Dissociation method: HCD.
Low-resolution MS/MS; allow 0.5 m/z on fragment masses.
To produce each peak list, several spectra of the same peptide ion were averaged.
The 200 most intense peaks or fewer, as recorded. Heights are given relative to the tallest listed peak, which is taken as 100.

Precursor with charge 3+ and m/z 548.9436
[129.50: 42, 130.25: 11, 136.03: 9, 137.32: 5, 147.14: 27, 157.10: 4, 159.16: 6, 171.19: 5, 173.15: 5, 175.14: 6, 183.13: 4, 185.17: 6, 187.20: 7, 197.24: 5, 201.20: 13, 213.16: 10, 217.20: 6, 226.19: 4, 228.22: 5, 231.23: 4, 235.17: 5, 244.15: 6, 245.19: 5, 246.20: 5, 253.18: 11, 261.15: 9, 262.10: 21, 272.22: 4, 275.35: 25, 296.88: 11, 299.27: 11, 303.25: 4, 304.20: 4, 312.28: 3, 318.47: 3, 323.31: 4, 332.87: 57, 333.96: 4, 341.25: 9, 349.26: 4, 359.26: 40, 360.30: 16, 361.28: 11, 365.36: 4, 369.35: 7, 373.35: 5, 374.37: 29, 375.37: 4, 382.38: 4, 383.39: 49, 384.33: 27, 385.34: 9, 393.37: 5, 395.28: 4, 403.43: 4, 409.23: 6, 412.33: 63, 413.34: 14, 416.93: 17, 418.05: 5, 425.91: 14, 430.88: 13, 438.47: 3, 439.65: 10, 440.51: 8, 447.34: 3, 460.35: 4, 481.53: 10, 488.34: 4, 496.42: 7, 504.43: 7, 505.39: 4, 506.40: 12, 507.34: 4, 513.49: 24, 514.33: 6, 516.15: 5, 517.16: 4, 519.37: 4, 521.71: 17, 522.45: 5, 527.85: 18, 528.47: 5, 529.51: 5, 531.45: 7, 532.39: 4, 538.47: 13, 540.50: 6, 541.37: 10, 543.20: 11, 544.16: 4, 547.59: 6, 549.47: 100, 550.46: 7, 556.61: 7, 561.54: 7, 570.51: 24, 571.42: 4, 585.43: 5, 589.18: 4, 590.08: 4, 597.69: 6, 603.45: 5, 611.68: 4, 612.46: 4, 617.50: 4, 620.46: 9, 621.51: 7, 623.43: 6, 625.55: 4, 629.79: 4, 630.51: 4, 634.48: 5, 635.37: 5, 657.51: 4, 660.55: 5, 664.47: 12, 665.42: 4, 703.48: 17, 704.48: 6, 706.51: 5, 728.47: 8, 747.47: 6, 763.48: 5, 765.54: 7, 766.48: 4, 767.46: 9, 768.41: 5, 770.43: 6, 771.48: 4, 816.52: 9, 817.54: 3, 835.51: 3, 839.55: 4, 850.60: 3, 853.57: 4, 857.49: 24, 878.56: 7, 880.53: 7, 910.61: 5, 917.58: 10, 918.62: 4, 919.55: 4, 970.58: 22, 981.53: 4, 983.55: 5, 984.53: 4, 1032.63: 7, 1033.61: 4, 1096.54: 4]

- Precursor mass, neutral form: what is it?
  1643.809 Da, calculated as (m/z − 1.00728) × 3.

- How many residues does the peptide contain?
  14 residues.

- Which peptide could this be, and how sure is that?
    RAAIHDTIM[+15.9949]NFPDK [99%]

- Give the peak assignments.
  147.14 (y1 +K); 262.10 (y2 +D); 359.26 (y3 +P); 506.40 (y4 +F); 620.46 (y5 +N); 767.46 (y6 +M[+15.9949]); 880.53 (y7 +I); 981.53 (y8 +T); 1096.54 (y9 +D); 228.22 (b2 +RA); 299.27 (b3 +A); 412.33 (b4 +I); 275.35 (b5++ +H); 664.47 (b6 +D); 332.87 (b6++); 765.54 (b7 +T); 383.39 (b7++); 878.56 (b8 +I); 513.49 (b9++ +M[+15.9949]); 570.51 (b10++ +N); 244.15 (y2-H2O); 341.25 (y3-H2O); 488.34 (y4-H2O); 395.28 (b4-NH3); 747.47 (b7-H2O); 374.37 (b7-H2O++); 504.43 (b9-H2O++); 543.20 (parent-H2O+++); 413.34 (b4 iso1); 507.34 (y4 iso1); 665.42 (b6 iso1); 766.48 (b7 iso1); 768.41 (y6 iso1)

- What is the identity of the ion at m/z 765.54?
  What appears at m/z 765.54 is b7, namely the first 7 residues (RAAIHDT), charge 1+.

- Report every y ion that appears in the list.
  y1, y2, y3, y4, y5, y6, y7, y8 and y9.